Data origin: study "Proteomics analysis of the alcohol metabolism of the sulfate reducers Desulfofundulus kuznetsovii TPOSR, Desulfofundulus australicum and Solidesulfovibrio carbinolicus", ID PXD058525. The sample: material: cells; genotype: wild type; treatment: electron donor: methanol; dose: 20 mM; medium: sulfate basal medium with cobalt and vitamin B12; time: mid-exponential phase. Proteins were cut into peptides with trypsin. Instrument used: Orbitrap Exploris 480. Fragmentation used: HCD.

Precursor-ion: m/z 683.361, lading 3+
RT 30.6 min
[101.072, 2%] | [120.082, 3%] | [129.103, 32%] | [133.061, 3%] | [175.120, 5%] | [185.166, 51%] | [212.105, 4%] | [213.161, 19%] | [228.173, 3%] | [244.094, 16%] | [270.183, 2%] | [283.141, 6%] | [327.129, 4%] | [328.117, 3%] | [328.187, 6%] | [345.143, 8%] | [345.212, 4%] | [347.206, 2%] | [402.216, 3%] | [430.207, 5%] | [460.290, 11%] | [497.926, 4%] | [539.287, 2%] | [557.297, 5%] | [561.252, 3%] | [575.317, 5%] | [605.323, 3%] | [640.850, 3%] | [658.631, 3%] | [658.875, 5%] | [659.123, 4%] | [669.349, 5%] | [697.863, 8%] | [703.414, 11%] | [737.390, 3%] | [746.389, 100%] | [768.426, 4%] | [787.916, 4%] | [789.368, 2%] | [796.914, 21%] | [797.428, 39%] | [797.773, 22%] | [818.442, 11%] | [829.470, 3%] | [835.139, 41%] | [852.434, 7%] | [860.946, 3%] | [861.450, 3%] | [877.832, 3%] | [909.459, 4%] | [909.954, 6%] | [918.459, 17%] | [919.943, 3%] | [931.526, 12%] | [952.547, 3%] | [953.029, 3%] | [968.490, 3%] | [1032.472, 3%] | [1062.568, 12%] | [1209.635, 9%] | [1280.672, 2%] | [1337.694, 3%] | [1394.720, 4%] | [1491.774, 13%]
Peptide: LVDQTPGGAFMLDKDLATR - near certain, 99%
PTMs: none; Molecular formula: C89H146N24O29S; Explained intensity: 67%; Bonds covered: 16 of 18; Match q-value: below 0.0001; Residues the ladder does not order: L1-V2, A17-T18
Explained peaks: 101.072 Q immonium | 120.082 F immonium | 175.120 y1+ | 185.166 a2+ | 212.105 int. PGG | 213.161 b2+ | 244.094 int. DQ | 283.141 int. PGGA | 327.129 int. DQT-H2O | 328.187 b3+ | 345.143 int. DQT | 347.206 y3+ | 460.290 y4+ | 539.287 b5-H2O+ | 557.297 b5+ | 561.252 int. PGGAFM | 575.317 y5+ | 605.323 y10++ | 669.349 y12++ | 697.863 y13++ | 703.414 y6+ | 737.390 y14-H2O++ | 746.389 y14++ | 787.916 y15-H2O++ | 796.914 y15++ | 818.442 y7+ | 852.434 y16-NH3++ | 860.946 y16++ | 861.450 y16++ 13C | 909.459 y17-H2O++ | 909.954 y17-H2O++ 13C | 918.459 y17++ | 931.526 y8+ | 968.490 b10-H2O+ | 1062.568 y9+ | 1209.635 y10+ | 1280.672 y11+ | 1337.694 y12+ | 1394.720 y13+ | 1491.774 y14+